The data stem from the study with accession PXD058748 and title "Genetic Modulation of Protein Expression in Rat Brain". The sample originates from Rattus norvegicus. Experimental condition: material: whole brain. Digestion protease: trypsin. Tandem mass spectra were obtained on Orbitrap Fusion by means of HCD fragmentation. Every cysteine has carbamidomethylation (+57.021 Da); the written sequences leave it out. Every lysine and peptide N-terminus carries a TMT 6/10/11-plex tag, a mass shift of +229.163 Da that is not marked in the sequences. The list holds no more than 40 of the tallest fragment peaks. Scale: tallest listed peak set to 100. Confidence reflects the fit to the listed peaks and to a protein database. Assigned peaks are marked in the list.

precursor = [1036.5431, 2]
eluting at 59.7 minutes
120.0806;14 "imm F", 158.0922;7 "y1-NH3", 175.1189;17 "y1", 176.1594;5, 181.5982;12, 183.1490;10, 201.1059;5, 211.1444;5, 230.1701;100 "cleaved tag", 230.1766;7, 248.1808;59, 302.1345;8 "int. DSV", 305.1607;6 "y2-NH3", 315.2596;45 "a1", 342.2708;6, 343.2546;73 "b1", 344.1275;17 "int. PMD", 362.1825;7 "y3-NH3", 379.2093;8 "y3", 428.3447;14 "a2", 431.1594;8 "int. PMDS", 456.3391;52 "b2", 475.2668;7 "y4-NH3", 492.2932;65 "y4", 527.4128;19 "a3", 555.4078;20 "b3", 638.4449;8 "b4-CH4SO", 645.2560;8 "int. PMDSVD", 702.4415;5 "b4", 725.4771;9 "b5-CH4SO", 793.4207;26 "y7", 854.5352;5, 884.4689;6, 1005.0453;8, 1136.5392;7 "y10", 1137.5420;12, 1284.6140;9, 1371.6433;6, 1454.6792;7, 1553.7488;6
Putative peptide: IIVM(+15.99)SFPMDSVDIGFR
Estimated probability: 99%
Mods: oxidation on M4 | Elemental formula: C91[13C]4H151N20[15N]O26S2 | Calculated mass: 2071.0685 Da | Intensity explained: 76% | From protein: Auxilin (Dnajc6, A0A8I6AMT9) | Residues: 128-143 | Taxon: Rattus norvegicus | Observed mass: 2071.072 Da | Stretches of unproven order: S5-F6, P7-D9, S10-D12, G14-F15